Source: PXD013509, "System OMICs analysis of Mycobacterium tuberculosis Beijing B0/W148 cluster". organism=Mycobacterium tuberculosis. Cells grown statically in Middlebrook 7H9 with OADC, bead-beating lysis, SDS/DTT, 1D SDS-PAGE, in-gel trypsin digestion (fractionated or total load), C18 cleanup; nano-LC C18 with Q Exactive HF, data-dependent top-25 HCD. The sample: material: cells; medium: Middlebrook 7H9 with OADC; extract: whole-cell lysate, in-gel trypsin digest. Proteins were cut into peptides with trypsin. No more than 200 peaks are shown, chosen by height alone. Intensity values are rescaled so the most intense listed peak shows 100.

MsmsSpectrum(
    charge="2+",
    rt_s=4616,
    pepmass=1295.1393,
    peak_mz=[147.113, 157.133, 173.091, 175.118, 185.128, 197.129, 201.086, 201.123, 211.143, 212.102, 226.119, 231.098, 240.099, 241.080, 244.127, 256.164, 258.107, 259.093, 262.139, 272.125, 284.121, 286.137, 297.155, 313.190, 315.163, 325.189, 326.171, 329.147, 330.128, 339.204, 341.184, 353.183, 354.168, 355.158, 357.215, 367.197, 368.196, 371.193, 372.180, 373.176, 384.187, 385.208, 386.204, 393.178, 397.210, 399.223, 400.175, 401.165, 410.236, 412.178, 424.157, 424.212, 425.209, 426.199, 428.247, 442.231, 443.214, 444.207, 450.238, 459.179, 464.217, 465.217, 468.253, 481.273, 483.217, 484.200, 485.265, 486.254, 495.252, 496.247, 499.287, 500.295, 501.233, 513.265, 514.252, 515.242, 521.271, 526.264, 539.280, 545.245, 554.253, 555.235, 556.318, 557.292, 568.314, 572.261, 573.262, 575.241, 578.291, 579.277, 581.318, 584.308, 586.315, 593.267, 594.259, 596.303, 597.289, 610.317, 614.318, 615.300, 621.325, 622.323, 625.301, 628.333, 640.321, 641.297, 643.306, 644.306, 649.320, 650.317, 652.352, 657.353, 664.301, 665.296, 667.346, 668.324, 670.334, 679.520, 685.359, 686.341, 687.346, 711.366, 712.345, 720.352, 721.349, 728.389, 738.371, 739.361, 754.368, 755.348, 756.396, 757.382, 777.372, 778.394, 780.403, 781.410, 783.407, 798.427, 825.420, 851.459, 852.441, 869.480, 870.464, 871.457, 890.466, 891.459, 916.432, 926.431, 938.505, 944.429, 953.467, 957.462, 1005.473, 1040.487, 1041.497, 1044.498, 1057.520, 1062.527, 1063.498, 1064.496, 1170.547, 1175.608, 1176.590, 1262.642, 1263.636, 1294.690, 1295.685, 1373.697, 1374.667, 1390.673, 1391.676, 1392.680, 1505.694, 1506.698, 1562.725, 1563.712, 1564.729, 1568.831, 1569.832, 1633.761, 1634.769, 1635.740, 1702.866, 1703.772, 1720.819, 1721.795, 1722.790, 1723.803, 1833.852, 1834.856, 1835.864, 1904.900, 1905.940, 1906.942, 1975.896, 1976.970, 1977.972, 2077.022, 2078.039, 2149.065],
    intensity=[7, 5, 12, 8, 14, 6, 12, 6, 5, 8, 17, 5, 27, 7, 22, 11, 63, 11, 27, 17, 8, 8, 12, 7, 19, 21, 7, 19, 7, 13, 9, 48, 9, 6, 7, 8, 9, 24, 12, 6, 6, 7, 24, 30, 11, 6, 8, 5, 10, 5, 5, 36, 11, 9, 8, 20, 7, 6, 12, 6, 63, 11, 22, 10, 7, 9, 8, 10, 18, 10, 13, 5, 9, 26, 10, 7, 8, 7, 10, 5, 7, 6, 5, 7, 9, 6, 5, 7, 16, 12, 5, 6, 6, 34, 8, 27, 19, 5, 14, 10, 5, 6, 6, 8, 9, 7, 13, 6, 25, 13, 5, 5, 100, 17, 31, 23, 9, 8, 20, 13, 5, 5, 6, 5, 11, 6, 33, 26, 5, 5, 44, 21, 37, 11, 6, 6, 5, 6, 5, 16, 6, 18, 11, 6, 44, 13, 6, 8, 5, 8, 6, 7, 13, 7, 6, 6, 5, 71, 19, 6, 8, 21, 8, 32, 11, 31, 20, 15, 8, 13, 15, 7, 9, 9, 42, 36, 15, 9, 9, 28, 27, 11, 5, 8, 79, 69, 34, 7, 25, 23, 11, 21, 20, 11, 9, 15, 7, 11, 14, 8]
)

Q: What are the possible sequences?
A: EQIAATAAISAGDQSIGDLIAEAMDK
Est. probability: 99%

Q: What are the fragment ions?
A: y6 = 664.301, y17 = 1720.819, y10 = 1062.527, y4 = 464.217, b2 = 258.107, b3-H2O = 353.183, b8 = 756.396, y8 = 890.466, y15 = 1562.725, y7 = 777.372, b4-H2O = 424.212, y5 = 593.267, b8-H2O = 738.371, y12 = 1262.642, b7-H2O = 667.346, y3 = 393.178, y16 = 1633.761, y16 iso1 = 1634.769, b6-H2O = 596.303, b2-H2O = 240.099, y2 = 262.139, b5 = 513.265, b8-NH3 = 739.361, internal QSIG = 386.204, b3 = 371.193, b7-NH3 = 668.324, y2-H2O = 244.127, y19 = 1904.900, y11 = 1175.608, b4 = 442.231, b7 = 685.359, b6-NH3 = 597.289, b9 = 869.480, b5-H2O = 495.252, internal AEA = 272.125, b9-H2O = 851.459, y13 iso1 = 1391.676, b6 = 614.318, y21 iso1 = 2078.039, internal IA = 185.128, y13 = 1390.673, y9 = 1005.473, internal AE = 201.086, internal AT = 173.091, internal IAA = 256.164, y12 iso1 = 1263.636, y4 iso1 = 465.217, b4-NH3 = 425.209, y21 = 2077.022, b5-NH3 = 496.247, b3-NH3 = 354.168, y14 iso1 = 1506.698, y14 = 1505.694, y17-NH3 = 1703.772, y1 = 147.113, internal IAEA = 385.208, y5-H2O = 575.241, b2-NH3 = 241.080, internal IAAT = 357.215, y13 iso2 = 1392.680, internal IGDL = 399.223, b9-NH3 = 852.441, internal IS = 201.123, internal DQSI = 444.207, y10-H2O = 1044.498, a7 = 657.353, internal IA-CO = 157.133, b10-H2O = 938.505

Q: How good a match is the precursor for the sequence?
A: The m/z calculates to 1295.1393, so the error is 0.0 ppm.

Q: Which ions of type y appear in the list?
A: y1, y2, y3, y4, y5, y6, y7, y8, y9, y10, y11, y12, y13, y14, y15, y16, y17, y19 and y21.

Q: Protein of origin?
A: Chaperonin GroEL 2 (groEL2, P9WPE7), residues 141 to 166.